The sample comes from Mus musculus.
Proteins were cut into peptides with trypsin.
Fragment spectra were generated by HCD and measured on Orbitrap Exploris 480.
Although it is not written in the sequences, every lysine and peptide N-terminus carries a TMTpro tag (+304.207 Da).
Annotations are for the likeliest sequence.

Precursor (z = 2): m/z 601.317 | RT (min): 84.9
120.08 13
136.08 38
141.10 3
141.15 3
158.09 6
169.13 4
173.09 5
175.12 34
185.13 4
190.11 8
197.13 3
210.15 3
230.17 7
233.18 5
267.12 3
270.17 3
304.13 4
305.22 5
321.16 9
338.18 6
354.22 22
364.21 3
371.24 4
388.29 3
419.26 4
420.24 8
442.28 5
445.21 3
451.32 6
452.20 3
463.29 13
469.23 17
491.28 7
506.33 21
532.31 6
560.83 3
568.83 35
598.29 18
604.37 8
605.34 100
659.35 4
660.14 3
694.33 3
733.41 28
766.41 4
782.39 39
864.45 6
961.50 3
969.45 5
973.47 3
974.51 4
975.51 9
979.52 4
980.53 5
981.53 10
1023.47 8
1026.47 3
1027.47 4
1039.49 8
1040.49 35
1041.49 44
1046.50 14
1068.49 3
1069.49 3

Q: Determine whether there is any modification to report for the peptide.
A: No modification to report.

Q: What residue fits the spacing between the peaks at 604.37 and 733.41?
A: Observed 129.04, residue mass 129.04, matched to glutamate (E).

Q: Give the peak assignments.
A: 175.12 = y1, 338.18 = y2, 469.23 = y3, 782.39 = y6, 420.24 = b1, 491.28 = b2, 604.37 = b3, 733.41 = b4, 864.45 = b5, 158.09 = y1-NH3, 321.16 = y2-NH3, 452.20 = y3-NH3, 694.33 = y5-NH3, 463.29 = a2, 445.21 = int ALEM, 136.08 = Y immonium, 305.22 = intact tag

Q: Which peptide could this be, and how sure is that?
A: DALEMYR, almost certain, 99%

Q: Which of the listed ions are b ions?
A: b1, b2, b3, b4 and b5.

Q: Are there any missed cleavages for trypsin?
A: There are none.